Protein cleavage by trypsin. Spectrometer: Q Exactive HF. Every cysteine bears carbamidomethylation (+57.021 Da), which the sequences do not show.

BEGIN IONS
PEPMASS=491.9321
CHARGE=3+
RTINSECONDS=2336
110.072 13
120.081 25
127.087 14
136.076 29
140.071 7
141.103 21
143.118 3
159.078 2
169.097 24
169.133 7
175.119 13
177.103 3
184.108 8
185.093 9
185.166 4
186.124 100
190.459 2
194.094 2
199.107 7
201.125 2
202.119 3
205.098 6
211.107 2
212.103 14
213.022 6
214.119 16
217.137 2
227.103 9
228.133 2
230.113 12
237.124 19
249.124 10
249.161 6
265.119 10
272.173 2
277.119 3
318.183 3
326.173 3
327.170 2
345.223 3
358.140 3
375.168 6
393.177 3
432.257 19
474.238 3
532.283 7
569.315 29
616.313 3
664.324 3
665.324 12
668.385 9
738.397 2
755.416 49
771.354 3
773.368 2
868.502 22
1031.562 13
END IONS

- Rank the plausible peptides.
  NVQTYISVHSGLR (prob. 99%)

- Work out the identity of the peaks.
  110.072 immonium H; 136.076 immonium Y; 175.119 y(1); 186.124 a(2); 201.125 int(IS); 202.119 int(QT-28); 212.103 int(QT-18); 214.119 b(2); 228.133 int(VQ); 230.113 int(QT); 237.124 int(TY-28); 265.119 int(TY); 345.223 y(3); 375.168 int(QTY-18); 393.177 int(QTY); 432.257 y(4); 569.315 y(5); 668.385 y(6); 738.397 y(7)-17; 755.416 y(7); 868.502 y(8); 1031.562 y(9)

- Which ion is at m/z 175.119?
  m/z 175.119 is y(1): the last residue (R), charge 1+.

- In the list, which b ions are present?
  b2.

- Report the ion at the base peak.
  m/z 186.124 is due to a(2), that is, the first 2 residues (NV), charge 1+, minus CO.